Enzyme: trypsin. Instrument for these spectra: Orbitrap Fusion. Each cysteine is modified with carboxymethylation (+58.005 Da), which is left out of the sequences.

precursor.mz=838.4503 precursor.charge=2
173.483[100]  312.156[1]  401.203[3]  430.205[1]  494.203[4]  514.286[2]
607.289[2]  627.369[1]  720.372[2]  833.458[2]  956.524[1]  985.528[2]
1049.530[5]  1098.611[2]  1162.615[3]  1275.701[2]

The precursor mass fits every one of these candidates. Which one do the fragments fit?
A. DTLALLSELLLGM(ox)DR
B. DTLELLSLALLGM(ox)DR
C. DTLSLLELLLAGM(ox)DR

Selected: A, DTLALLSELLLGM(ox)DR.

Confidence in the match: 99%
Marked peaks:
494.20 y4
607.29 y5 +L
720.37 y6 +L
833.46 y7 +L
1049.53 y9 +SE
1162.62 y10 +L
1275.70 y11 +L
401.20 b4
514.29 b5 +L
627.37 b6 +L
956.52 b9 +SEL
430.21 y4-CH4SO
985.53 y9-CH4SO
1098.61 y10-CH4SO
312.16 b3-H2O